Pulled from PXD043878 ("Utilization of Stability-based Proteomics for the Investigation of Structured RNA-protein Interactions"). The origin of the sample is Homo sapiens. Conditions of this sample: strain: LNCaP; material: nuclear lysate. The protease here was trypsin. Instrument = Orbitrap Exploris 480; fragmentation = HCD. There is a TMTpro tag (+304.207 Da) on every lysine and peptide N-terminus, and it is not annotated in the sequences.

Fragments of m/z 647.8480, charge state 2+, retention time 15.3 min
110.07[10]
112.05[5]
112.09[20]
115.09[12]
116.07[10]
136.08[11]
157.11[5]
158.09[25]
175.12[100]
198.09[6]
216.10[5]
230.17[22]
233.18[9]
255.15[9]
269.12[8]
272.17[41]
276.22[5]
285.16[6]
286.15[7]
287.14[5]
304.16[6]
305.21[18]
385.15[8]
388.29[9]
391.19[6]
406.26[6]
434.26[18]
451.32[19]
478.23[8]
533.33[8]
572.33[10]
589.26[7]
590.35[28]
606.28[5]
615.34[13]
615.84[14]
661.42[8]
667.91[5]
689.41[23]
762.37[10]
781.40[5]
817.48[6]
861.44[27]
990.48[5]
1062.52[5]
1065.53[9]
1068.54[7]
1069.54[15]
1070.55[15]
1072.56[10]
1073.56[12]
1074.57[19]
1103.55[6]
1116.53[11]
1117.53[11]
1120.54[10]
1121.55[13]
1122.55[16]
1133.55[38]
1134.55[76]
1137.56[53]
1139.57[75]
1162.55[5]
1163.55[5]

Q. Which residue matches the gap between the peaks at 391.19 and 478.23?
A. Observed difference: 87.04. Matching residue: serine (S). Residue mass: 87.03.

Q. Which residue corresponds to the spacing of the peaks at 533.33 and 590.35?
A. The peaks are 57.02 apart, matching glycine (G) with residue mass 57.02.

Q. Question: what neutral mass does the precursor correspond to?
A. 1293.681 Da, found by subtracting 1.00728 from the m/z and multiplying the difference by 2.

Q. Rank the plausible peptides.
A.
  EVGVQSSER [0.99]

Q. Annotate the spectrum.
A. 175.12 is y1+, 590.35 is b3+, 861.44 is y8+, 158.09 is y1-NH3+, 689.41 is b4+, 112.09 is imm. R-NH3, 305.21 is whole tag, 434.26 is b1+, 762.37 is y7+, 661.42 is a4+, 533.33 is b2+, 478.23 is y4+, 589.26 is y5-NH3+, 286.15 is y2-H2O+, 304.16 is y2+, 391.19 is y3+, 817.48 is b5+, 1103.55 is b8-NH3+, 285.16 is GVQ internal, 406.26 is a1+, 287.14 is y2-NH3+, 606.28 is y5+, 157.11 is y1-H2O+

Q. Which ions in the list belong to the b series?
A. b1, b2, b3, b4 and b5.

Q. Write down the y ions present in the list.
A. y1, y2, y3, y4, y5, y7 and y8.

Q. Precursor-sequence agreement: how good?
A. Expected m/z 647.8497; deviation -2.7 ppm.